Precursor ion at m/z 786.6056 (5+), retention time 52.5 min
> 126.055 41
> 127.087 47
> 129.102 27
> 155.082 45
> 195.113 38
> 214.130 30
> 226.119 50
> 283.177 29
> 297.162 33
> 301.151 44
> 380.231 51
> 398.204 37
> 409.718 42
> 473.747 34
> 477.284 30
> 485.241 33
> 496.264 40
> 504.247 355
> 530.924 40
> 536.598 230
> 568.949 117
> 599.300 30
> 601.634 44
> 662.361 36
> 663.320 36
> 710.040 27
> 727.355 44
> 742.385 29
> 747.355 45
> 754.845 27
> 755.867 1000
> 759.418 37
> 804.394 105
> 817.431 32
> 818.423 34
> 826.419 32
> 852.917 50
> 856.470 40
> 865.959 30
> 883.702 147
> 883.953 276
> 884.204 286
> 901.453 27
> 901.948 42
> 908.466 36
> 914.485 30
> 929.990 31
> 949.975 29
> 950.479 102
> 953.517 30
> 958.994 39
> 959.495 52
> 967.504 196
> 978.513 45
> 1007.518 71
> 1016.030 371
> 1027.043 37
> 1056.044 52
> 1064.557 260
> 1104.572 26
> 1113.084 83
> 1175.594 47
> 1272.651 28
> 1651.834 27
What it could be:
- GRPQGPPQQGGHQQGPPPPPPGKPQGPPPQGGRPQGPPQG, 99%
PTMs: none; Intensity explained: 76%; Cleavages seen: 19 of 39; From protein: Salivary acidic proline-rich phosphoprotein 1/2 (PRH1, P02810); Position in protein: 123-162; Species: Homo sapiens; Observed mass: 3927.992 Da; Order taken from the database: G1-R2, P3-G5, P7-Q8, G10-H12, P21-K23, P24-P27, P29-Q30, G31-G36, P38-G40
Labelled peaks: 127.09 (internal-GP-CO), 155.08 (internal-GP), 195.11 (internal-PP), 214.13 (b2+), 226.12 (internal-PQ), 283.18 (internal-PGK), 297.16 (b6++), 301.15 (y3+), 380.23 (internal-PPGK), 398.20 (y4+), 409.72 (b8++), 473.75 (b9++), 477.28 (internal-PPPGK), 485.24 (b14+++), 496.26 (b5+), 504.25 (b15+++), 536.60 (b16+++), 568.95 (b17+++), 599.30 (b12++), 710.04 (y22+++), 727.36 (b14++), 742.39 (y23+++), 747.36 (b15-NH3++), 755.87 (b15++), 804.39 (b16++), 818.42 (b8+), 826.42 (y17++), 852.92 (b17++), 901.45 (b18++), 901.95 (b18++ M+1), 949.98 (b19++), 950.48 (y10+), 958.99 (y20-NH3++), 959.50 (y20-NH3++ M+1), 967.50 (y20++), 1007.52 (y21-NH3++), 1016.03 (y21++), 1056.04 (y22-NH3++), 1064.56 (y22++), 1104.57 (y23-NH3++), 1113.08 (y23++), 1175.59 (y12+), 1272.65 (y13+), 1651.83 (y17+)

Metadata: The origin of the sample is Homo sapiens. Sample conditions: material: stimulated saliva; extract: LysC and trypsin digest; method: nano-LC C18 reversed phase, Q Exactive HF, top12 DDA HCD. Fragmentation mode: HCD.